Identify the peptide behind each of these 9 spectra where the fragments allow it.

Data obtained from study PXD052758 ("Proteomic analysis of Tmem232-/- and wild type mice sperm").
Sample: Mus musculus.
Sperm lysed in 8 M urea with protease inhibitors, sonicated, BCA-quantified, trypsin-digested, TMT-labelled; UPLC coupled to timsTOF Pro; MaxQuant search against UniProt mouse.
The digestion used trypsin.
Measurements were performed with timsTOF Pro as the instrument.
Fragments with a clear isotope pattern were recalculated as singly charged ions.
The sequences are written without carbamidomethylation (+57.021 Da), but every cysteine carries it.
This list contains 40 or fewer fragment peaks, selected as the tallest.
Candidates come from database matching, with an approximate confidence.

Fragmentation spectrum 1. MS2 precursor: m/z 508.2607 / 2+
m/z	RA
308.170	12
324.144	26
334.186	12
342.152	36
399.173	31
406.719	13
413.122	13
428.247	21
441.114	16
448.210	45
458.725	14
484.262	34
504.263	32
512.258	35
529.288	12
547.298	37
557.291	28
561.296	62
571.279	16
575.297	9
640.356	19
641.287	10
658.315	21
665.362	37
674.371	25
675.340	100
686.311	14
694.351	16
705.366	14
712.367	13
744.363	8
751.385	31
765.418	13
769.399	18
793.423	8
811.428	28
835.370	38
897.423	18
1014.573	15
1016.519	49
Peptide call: GFHGIKEEV
Assignment confidence: 99%
Elemental formula: C46H70N12O14
Matched intensity: 36%
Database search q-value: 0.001
Ion assignments:
| m/z | ion |
|---|---|
| 504.26 | y4 |
| 674.37 | y6 |
| 811.43 | y7 |
| 342.15 | b3 |
| 399.17 | b4 |
| 512.26 | b5 |
| 640.36 | b6 |
| 769.40 | b7 |
| 793.42 | y7-H2O |
| 324.14 | b3-H2O |
| 751.39 | b7-H2O |
| 484.26 | a5 |
| 308.17 | HGI internal |
| 428.25 | GIKE internal |

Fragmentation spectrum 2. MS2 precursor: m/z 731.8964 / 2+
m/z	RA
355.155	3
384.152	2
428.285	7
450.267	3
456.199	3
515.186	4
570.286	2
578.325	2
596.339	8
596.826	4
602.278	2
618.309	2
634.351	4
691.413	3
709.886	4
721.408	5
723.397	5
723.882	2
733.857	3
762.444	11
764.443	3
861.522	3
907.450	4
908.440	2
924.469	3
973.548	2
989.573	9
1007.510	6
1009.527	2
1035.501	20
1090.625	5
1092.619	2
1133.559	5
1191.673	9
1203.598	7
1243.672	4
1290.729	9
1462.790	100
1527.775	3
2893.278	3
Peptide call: no confident match

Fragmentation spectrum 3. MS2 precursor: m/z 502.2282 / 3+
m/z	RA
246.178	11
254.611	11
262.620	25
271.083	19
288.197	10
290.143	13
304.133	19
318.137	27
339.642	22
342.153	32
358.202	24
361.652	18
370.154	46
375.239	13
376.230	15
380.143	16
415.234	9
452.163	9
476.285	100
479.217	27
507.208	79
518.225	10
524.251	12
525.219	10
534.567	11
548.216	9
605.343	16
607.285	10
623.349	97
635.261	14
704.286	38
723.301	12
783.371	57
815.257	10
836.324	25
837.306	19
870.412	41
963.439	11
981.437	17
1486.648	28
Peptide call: not identified

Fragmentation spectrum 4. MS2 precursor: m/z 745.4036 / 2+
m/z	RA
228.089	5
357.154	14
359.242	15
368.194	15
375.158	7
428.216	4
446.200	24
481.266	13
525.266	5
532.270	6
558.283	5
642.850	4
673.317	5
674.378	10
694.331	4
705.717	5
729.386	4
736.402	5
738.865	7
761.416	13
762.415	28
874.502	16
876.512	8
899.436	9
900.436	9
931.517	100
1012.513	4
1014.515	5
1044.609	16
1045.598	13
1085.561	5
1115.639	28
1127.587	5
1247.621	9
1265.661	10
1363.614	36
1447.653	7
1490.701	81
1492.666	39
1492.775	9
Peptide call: TSWAIGLSVTDLAR
Assignment confidence: 99%
Elemental formula: C66H108N18O21
Matched intensity: 42%
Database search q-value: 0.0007
Ion assignments:
| m/z | ion |
|---|---|
| 359.24 | y3 |
| 674.38 | y6 |
| 761.42 | y7 |
| 874.50 | y8 |
| 931.52 | y9 |
| 1044.61 | y10 |
| 1115.64 | y11 |
| 446.20 | b4 |
| 729.39 | b7 |
| 558.28 | y5-NH3 |
| 642.85 | y12-NH3++ |
| 357.15 | b3-H2O |
| 736.40 | p-H2O++ |

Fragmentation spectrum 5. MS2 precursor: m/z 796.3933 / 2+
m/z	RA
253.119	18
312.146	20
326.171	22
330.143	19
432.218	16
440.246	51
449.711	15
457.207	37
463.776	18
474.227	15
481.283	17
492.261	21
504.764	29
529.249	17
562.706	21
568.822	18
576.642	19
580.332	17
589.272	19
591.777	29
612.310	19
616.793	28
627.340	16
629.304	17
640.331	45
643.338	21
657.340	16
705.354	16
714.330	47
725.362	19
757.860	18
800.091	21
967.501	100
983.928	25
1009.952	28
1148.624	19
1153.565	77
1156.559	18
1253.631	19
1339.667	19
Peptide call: KDPVPDLMAWVSSF
Assignment confidence: 60%
Ion assignments:
| m/z | ion |
|---|---|
| 253.12 | y2 |
| 440.25 | b4 |
| 967.50 | b9 |
| 1153.57 | b10 |
| 1339.67 | b12 |
| 705.35 | b13-NH3++ |
| 326.17 | PDL internal |
| 457.21 | PDLM internal |
| 714.33 | PDLMAW internal |

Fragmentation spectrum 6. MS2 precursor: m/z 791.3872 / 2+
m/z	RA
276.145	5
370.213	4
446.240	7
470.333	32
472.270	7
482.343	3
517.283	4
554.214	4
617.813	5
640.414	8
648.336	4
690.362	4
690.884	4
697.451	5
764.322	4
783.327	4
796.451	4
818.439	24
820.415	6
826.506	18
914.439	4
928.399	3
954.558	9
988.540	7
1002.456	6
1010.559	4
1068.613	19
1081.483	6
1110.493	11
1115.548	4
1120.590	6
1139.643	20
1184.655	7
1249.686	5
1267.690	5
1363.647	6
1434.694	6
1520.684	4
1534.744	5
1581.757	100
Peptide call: no confident match

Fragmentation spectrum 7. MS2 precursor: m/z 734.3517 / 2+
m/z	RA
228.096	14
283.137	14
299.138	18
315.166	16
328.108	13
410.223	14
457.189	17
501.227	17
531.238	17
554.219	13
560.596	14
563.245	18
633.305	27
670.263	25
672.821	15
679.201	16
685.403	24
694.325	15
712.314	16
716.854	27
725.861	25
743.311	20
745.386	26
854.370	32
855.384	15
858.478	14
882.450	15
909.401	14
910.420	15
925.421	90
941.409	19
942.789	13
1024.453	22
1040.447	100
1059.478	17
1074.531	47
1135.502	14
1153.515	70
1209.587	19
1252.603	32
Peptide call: SQVLDAMQDSFAR
Assignment confidence: 85%
Elemental formula: C61H98N18O22S
Matched intensity: 36%
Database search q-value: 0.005
Ion assignments:
| m/z | ion |
|---|---|
| 854.37 | y7 |
| 925.42 | y8 |
| 1040.45 | y9 |
| 1153.52 | y10 |
| 1252.60 | y11 |
| 315.17 | b3 |
| 1135.50 | y10-H2O |

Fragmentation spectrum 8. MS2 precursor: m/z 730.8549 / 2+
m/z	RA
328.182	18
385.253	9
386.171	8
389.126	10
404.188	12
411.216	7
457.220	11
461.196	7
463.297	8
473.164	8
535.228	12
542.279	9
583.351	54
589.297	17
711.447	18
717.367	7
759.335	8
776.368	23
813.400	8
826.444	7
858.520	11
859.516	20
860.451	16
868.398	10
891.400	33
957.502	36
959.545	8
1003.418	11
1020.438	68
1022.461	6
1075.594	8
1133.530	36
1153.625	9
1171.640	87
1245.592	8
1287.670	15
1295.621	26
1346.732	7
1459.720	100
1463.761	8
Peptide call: VDILEN(deam)QLMDNR
Assignment confidence: 98%
Elemental formula: C60H101N17O23S
Matched intensity: 30%
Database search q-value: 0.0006
Ion assignments:
| m/z | ion |
|---|---|
| 404.19 | y3 |
| 535.23 | y4 |
| 776.37 | y6 |
| 891.40 | y7 |
| 1020.44 | y8 |
| 1133.53 | y9 |
| 328.18 | b3 |
| 813.40 | b7 |
| 386.17 | y3-H2O |
| 759.34 | y6-NH3 |
| 1003.42 | y8-NH3 |

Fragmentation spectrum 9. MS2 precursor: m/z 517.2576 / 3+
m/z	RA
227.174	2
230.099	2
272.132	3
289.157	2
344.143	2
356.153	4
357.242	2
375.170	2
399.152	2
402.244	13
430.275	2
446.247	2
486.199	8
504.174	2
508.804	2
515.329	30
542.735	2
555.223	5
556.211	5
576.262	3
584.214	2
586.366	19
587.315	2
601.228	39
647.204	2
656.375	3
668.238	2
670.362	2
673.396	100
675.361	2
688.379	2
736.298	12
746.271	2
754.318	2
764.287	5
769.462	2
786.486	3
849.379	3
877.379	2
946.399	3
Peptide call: PCVEDYLSAILNR
Assignment confidence: 99%
Elemental formula: C67H108N18O22S
Matched intensity: 84%
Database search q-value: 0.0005
Ion assignments:
| m/z | ion |
|---|---|
| 289.16 | y2 |
| 402.24 | y3 |
| 515.33 | y4 |
| 586.37 | y5 |
| 673.40 | y6 |
| 786.49 | y7 |
| 486.20 | b4 |
| 601.23 | b5 |
| 764.29 | b6 |
| 877.38 | b7 |
| 272.13 | y2-NH3 |
| 656.38 | y6-NH3 |
| 769.46 | y7-NH3 |
| 746.27 | b6-H2O |
| 946.40 | b8-H2O |
| 736.30 | a6 |
| 849.38 | a7 |
| 227.17 | IL internal |
| 344.14 | VED internal |
| 504.17 | CVED internal |